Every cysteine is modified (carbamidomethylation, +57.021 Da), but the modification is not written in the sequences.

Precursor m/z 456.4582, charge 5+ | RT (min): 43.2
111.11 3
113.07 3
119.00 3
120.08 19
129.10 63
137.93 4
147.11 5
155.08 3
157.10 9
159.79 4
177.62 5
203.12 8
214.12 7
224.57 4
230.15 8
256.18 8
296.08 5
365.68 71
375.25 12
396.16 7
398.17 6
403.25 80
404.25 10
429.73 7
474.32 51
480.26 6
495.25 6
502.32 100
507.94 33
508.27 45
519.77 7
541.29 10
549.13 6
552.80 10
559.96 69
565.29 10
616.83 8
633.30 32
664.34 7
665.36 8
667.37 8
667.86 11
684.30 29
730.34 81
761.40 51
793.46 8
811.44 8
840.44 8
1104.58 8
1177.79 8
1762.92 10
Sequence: RVFVVGVGMTKFVKPGAENSR - confident
Share of listed intensity explained: 79%
From protein: Sterol carrier protein 2 (SCP2, P22307)
Measured neutral mass: 2277.255 Da
Peak labels: 120.08 = b2-NH3++ | 129.10 = internal-VG-CO | 155.08 = internal-PG | 157.10 = internal-VG | 214.12 = internal-GVG | 230.15 = internal-TK | 256.18 = b2+ | 365.68 = y7++ | 375.25 = a3+ | 403.25 = b3+ | 429.73 = y8++ | 474.32 = a4+ | 502.32 = b4+ | 507.94 = y14+++ | 508.27 = y14+++ 13C | 552.80 = y10++ | 559.96 = y16+++ | 633.30 = y6+ | 667.37 = y12++ | 667.86 = y12++ 13C | 730.34 = y7+ | 761.40 = y14++ | 1104.58 = y10+

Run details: Taxon: Homo sapiens. Protease for the digest: trypsin. The fragmentation method was HCD.